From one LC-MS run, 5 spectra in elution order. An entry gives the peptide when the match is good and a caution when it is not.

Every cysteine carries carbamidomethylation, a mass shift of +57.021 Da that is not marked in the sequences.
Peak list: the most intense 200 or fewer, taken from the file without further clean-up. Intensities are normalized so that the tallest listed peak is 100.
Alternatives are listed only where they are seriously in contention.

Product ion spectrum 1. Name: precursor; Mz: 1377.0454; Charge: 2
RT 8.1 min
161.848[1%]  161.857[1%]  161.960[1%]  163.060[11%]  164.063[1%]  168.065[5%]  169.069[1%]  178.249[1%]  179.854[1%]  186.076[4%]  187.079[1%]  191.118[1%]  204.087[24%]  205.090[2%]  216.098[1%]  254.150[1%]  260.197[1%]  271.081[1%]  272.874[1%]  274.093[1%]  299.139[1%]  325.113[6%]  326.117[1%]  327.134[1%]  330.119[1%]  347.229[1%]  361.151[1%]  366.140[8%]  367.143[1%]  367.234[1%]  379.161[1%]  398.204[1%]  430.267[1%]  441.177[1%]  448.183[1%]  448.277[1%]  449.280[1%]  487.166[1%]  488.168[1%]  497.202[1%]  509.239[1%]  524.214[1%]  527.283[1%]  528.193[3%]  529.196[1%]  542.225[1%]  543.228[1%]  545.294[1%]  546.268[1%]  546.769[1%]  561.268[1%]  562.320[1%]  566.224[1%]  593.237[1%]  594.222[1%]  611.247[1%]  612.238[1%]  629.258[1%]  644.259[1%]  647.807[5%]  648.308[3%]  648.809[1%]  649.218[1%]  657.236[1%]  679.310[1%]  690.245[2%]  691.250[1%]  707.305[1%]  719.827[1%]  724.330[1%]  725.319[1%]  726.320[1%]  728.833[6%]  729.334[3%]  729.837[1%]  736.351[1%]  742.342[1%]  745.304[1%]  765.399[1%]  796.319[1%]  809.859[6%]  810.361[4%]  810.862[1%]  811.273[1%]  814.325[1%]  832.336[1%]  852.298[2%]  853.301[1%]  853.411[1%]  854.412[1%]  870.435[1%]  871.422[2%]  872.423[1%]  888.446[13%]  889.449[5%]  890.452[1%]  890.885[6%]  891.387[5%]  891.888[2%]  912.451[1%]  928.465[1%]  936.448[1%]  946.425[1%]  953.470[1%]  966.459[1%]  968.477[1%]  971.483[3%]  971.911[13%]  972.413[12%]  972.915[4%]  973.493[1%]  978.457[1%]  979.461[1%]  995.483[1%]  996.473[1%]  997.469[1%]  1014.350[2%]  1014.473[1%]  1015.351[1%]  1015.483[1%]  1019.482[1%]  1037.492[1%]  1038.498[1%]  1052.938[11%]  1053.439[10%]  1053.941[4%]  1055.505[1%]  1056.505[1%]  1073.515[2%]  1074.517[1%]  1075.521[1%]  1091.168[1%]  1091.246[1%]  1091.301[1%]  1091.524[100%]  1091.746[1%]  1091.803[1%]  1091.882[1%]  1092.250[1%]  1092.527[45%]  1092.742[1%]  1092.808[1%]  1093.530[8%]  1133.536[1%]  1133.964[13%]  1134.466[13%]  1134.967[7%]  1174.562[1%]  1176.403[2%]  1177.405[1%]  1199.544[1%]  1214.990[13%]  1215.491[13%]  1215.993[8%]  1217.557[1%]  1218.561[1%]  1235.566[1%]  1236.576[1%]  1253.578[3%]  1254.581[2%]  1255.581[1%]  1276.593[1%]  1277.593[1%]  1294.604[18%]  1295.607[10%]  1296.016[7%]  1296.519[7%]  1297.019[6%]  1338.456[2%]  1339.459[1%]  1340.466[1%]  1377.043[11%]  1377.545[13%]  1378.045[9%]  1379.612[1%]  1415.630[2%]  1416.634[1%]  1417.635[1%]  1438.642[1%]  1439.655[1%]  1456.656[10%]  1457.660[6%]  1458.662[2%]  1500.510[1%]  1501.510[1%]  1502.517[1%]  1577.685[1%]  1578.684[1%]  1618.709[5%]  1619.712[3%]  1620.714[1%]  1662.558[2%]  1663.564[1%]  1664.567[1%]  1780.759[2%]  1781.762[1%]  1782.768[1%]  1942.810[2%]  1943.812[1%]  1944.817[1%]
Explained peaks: no assignments
Call: no peptide assigned

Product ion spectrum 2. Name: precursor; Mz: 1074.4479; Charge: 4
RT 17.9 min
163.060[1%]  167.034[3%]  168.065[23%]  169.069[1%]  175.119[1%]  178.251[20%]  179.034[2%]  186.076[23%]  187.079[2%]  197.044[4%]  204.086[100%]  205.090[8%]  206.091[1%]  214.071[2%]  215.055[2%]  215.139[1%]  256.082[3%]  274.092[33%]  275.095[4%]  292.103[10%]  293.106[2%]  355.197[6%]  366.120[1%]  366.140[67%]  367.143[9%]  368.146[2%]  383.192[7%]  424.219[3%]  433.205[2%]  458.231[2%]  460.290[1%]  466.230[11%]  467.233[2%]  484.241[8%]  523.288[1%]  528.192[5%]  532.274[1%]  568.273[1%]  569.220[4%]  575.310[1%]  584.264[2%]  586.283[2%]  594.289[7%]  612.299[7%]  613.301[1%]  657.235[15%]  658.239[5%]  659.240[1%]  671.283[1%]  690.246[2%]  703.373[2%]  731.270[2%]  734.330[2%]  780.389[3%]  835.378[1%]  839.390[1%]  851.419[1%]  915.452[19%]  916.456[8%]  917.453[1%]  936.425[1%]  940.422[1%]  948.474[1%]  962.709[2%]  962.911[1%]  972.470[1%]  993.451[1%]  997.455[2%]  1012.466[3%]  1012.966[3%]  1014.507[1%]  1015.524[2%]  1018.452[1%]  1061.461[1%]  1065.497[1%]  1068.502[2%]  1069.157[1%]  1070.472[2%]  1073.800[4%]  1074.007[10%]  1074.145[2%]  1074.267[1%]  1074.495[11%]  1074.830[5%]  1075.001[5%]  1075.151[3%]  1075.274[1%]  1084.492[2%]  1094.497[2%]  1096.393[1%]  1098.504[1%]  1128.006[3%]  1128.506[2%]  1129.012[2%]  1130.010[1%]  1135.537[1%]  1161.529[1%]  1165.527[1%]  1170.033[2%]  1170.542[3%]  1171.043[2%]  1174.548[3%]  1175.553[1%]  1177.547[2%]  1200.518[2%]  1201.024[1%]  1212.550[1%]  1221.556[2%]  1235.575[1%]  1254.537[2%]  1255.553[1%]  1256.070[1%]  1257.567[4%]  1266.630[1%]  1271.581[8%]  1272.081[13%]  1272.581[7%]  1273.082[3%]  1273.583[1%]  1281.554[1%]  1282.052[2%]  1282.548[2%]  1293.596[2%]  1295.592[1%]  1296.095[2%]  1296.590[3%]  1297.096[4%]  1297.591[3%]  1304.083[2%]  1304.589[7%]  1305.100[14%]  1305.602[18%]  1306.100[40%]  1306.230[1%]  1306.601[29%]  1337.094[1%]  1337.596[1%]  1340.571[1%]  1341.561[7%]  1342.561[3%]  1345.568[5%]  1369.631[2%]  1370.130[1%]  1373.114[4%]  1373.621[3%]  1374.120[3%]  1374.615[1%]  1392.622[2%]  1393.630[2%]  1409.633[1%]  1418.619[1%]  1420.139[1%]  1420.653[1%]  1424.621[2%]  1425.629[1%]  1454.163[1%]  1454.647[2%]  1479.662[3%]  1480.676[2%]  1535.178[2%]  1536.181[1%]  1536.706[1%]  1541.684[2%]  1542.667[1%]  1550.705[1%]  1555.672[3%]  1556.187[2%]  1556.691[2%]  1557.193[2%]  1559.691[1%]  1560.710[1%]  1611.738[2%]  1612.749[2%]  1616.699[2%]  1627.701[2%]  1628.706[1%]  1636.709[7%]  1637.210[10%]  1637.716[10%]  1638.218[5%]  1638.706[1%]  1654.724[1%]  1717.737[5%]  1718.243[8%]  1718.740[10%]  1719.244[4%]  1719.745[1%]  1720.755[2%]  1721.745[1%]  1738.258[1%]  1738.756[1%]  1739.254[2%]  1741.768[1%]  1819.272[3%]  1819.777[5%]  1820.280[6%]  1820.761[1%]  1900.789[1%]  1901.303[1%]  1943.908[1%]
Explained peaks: 175.12 = y1 +R; 460.29 = y4 +TAI; 703.37 = y6 +QD; 915.45 = y8 +PD; 458.23 = y8++; 1014.51 = y9 +V; 1174.55 = y10 +C; 1392.62 = y12 +SM; 1479.66 = y13 +S; 1550.71 = y14 +A; 1165.53 = b11; 1424.62 = b13 +CV; 1636.71 = b15 +PD; 168.07 = HexNAc-2H2O oxonium; 186.08 = HexNAc-H2O oxonium; 204.09 = HexNAc oxonium; 274.09 = NeuAc-H2O oxonium; 292.10 = NeuAc oxonium; 366.14 = HexHexNAc oxonium; 528.19 = Hex2HexNAc oxonium; 657.24 = HexHexNAcNeuAc oxonium; 1170.03 = Y0++; 1271.58 = Y1++; 1373.11 = Y2++; 1535.18 = Y4++; 215.14 = int. LT; 169.07 = HexNAc-2H2O oxonium iso1; 187.08 = HexNAc-H2O oxonium iso1; 205.09 = HexNAc oxonium iso1; 206.09 = HexNAc oxonium iso2; 275.10 = NeuAc-H2O oxonium iso1; 293.11 = NeuAc oxonium iso1; 367.14 = HexHexNAc oxonium iso1; 368.15 = HexHexNAc oxonium iso2; 658.24 = HexHexNAcNeuAc oxonium iso1; 659.24 = HexHexNAcNeuAc oxonium iso2; 916.46 = y8 iso1; 917.45 = y8 iso2; 1170.54 = Y0++ iso1; 1171.04 = Y0++ iso2; 1175.55 = y10 iso1; 1272.08 = Y1++ iso1; 1272.58 = Y1++ iso2; 1273.08 = Y1++ iso3; 1373.62 = Y2++ iso1; 1374.12 = Y2++ iso2; 1374.62 = Y2++ iso3; 1393.63 = y12 iso1; 1425.63 = b13 iso1; 1480.68 = y13 iso1; 1637.72 = b15 iso1; 1638.71 = b15 iso2
Call: GLTFQQN(HexNAc5Hex4NeuAc1)ASSMCVPDQDTAIR picked at isotope +1
Confidence in the match: strong, 90%

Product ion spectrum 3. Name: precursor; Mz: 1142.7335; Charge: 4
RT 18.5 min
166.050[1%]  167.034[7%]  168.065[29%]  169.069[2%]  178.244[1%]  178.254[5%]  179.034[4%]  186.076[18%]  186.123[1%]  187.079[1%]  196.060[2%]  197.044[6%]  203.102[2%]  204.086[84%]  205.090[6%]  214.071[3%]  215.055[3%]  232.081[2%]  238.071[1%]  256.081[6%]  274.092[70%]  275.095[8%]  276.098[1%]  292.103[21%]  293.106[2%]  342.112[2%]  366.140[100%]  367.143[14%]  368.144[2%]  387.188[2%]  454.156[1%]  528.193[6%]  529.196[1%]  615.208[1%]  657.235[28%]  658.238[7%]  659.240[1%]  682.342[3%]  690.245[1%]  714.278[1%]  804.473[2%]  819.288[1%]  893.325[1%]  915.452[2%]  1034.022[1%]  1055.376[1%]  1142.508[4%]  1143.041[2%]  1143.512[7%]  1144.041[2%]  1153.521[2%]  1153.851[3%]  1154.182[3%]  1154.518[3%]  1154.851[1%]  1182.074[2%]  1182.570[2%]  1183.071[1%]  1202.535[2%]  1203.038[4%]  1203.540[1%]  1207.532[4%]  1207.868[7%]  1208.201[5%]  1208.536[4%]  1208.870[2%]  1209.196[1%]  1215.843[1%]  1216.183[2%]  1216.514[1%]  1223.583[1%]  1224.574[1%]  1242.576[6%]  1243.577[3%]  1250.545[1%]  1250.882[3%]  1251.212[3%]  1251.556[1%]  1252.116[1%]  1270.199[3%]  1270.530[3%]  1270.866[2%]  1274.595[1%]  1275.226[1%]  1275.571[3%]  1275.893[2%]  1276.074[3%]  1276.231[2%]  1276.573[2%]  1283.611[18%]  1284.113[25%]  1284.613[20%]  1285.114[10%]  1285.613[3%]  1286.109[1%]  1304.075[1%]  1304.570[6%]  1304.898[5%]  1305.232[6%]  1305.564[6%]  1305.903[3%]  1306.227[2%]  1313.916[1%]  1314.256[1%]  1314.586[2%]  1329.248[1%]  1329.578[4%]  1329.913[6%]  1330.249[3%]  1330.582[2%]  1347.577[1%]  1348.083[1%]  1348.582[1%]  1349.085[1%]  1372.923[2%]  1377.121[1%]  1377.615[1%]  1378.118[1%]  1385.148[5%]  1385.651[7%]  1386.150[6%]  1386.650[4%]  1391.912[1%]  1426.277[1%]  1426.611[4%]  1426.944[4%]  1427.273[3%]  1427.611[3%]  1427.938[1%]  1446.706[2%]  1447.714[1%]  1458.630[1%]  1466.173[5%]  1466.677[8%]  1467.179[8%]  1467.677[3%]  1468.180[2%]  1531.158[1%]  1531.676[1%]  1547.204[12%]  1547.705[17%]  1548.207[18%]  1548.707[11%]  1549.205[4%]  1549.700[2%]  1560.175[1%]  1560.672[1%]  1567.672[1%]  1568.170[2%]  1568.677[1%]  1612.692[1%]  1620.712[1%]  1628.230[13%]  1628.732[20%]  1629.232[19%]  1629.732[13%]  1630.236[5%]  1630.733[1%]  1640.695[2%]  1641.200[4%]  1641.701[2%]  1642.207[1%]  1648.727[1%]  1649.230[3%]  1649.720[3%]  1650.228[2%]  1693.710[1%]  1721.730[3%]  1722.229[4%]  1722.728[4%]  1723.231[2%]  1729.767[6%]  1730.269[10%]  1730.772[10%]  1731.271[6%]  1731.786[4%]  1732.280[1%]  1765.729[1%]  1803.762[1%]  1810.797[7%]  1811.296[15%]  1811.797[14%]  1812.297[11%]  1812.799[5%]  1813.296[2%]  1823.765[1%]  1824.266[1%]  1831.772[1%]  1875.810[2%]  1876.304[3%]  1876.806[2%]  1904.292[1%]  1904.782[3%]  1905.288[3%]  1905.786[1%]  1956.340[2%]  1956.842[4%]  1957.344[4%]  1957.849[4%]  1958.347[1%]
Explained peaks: no assignments
Call: none found

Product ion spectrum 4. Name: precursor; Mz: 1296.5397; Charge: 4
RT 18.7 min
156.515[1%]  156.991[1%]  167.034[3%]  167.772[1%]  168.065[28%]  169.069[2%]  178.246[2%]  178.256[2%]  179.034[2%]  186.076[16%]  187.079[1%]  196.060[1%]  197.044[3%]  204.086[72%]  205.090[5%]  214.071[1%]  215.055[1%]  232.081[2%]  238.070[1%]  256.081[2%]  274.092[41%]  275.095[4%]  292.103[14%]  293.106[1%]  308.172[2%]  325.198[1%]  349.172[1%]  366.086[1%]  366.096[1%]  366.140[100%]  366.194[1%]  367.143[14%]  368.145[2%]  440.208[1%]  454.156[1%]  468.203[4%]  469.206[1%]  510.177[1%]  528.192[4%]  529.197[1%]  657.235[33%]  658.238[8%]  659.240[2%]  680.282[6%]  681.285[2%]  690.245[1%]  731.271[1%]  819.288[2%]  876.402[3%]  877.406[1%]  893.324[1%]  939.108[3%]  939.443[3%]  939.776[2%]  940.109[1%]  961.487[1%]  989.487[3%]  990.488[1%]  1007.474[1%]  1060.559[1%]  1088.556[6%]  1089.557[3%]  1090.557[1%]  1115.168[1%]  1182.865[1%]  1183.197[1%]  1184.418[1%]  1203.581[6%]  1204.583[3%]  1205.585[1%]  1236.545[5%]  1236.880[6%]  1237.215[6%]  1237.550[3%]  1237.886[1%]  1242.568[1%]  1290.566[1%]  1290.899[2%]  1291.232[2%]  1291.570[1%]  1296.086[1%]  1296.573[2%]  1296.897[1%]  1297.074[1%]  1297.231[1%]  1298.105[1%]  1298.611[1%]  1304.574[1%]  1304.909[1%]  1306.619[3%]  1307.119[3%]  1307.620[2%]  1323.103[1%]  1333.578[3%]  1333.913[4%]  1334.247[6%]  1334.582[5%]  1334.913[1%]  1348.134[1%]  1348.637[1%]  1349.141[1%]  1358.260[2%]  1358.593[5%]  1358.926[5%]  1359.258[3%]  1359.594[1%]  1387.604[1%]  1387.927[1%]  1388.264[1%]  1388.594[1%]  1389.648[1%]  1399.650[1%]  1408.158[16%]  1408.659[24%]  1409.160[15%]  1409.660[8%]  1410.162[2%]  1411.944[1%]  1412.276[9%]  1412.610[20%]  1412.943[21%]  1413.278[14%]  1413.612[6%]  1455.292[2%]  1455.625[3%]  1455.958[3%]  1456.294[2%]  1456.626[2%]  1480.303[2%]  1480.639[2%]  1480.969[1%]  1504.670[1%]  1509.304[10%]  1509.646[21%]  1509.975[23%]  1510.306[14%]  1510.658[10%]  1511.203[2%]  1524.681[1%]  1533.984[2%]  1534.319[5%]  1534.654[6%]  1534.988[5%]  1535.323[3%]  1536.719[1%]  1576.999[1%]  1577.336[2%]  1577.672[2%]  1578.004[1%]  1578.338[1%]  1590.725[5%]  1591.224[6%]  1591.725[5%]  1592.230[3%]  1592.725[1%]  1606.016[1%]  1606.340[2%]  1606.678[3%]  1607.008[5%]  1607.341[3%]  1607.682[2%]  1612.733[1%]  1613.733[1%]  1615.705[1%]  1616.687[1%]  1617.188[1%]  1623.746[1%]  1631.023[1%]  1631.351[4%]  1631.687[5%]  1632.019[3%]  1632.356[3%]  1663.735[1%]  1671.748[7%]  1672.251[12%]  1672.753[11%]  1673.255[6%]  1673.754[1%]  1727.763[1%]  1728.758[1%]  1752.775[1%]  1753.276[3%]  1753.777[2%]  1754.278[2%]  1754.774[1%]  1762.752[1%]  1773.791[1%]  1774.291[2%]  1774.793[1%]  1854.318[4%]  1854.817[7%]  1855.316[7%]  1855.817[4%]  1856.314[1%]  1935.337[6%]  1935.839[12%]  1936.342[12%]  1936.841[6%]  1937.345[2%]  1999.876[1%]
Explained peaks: no assignments
Call: no confident match

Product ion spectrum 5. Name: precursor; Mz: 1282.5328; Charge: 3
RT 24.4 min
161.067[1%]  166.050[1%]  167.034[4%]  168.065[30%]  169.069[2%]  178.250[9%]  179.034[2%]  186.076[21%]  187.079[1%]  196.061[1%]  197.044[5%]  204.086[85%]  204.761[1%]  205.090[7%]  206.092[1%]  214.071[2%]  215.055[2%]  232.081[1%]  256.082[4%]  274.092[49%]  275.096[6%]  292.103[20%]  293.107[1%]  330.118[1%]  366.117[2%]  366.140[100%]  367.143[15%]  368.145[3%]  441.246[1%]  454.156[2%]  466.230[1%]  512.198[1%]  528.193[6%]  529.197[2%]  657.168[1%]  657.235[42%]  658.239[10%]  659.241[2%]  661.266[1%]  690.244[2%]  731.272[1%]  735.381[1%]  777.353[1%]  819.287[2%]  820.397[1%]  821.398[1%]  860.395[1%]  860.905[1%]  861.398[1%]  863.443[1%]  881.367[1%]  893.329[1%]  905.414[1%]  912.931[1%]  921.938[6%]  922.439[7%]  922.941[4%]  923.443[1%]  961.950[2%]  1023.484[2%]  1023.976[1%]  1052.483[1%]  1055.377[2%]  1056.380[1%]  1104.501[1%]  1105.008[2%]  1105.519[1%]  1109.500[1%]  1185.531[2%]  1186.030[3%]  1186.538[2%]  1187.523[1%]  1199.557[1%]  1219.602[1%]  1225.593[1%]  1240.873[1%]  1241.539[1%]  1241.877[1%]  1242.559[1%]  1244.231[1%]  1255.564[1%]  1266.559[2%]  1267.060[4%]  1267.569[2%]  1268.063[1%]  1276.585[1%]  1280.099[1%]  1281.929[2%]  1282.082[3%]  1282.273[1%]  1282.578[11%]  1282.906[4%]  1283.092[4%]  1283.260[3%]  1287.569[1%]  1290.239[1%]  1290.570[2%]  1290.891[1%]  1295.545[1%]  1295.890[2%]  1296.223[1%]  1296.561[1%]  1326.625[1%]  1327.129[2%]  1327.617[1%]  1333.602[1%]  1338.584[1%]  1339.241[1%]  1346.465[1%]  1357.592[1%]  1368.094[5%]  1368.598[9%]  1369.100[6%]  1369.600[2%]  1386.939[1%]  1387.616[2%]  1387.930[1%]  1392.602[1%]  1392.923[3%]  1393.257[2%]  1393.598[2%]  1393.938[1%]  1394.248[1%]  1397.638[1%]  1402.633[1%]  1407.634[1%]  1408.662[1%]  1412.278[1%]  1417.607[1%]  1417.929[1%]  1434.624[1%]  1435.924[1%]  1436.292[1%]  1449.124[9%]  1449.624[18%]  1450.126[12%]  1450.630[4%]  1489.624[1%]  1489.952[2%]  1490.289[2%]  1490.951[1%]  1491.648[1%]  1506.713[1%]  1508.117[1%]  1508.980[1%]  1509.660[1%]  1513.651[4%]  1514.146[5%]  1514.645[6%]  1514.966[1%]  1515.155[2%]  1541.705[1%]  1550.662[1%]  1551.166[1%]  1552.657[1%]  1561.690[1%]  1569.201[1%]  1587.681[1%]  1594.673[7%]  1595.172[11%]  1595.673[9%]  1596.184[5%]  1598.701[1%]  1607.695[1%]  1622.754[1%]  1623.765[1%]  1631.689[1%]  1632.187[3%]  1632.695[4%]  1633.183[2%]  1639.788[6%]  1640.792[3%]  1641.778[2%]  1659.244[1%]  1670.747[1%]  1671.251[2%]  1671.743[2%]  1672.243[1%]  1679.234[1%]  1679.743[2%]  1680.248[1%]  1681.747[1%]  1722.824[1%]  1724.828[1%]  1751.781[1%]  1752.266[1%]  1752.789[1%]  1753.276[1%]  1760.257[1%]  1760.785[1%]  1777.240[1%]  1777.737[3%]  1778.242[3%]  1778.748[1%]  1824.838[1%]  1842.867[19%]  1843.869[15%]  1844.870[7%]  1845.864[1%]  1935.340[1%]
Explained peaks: no assignments
Call: unassigned

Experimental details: Material from Homo sapiens was analysed. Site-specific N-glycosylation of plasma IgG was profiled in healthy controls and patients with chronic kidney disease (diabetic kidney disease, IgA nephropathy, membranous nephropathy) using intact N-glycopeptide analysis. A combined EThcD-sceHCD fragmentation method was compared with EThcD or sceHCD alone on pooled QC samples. Sample conditions: material: blood plasma IgG; clinical group: healthy control. The proteins had been digested by trypsin. The mass spectrometer used was Orbitrap Fusion Lumos, with HCD as the fragmentation method.